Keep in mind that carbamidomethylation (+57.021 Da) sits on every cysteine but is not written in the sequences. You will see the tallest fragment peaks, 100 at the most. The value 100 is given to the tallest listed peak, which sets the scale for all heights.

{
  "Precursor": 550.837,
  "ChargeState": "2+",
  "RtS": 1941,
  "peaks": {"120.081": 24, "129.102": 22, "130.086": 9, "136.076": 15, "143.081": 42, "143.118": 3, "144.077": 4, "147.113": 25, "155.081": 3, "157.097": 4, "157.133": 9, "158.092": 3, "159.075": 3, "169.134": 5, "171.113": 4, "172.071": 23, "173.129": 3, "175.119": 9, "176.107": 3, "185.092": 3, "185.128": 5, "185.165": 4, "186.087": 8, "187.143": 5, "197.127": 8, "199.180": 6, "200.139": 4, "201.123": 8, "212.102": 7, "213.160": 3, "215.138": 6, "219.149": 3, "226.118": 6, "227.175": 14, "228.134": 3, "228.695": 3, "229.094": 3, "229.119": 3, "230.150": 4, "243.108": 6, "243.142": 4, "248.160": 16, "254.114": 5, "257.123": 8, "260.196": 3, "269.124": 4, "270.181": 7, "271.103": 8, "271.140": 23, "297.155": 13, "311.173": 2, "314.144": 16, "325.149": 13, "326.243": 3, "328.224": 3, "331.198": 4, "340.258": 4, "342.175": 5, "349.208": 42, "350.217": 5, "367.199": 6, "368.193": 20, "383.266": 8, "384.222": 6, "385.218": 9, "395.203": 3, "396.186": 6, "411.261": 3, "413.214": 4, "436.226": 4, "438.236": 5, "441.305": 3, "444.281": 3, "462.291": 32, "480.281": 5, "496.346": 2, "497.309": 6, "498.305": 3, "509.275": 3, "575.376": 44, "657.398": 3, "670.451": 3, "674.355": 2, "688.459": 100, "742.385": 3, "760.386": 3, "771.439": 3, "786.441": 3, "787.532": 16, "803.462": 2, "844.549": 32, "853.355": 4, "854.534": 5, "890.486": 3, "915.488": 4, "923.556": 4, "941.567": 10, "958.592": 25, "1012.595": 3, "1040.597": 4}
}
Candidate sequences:
* AANGVIIITTK | 50%
* AANGVILITTK | 50%
The I/L forms fit the peaks equally well.
Neutral mass: 1099.659 Da
Peak labels (first sequence): 129.102 -> y1-H2O; 130.086 -> y1-NH3; 143.081 -> b2; 144.077 -> int NG-CO; 147.113 -> y1; 157.097 -> int GV; 158.092 -> int AN-CO; 172.071 -> int NG; 185.165 -> int VI-CO; 186.087 -> int AN; 187.143 -> int IT-CO; 197.127 -> int IT-H2O; 199.180 -> int II-CO; 213.160 -> int VI; 215.138 -> int IT; 227.175 -> int II; 230.150 -> y2-H2O; 243.108 -> int ANG; 248.160 -> y2; 257.123 -> b3; 270.181 -> int GVI; 271.140 -> int NGV; 314.144 -> b4; 326.243 -> int VII; 328.224 -> int IIT; 331.198 -> y3-H2O; 340.258 -> int III; 342.175 -> int ANGV; 349.208 -> y3; 383.266 -> int GVII; 384.222 -> int NGVI; 385.218 -> a5; 395.203 -> b5-H2O; 396.186 -> b5-NH3; 413.214 -> b5; 441.305 -> int IIIT; 444.281 -> y4-H2O; 462.291 -> y4; 509.275 -> b6-NH3; 575.376 -> y5; 670.451 -> y6-H2O; 688.459 -> y6; 787.532 -> y7; 844.549 -> y8; 941.567 -> y9-NH3; 958.592 -> y9; 1012.595 -> y10-NH3

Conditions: Proteolytic enzyme: trypsin. Fragmentation was carried out by HCD, with Q Exactive HF as the instrument.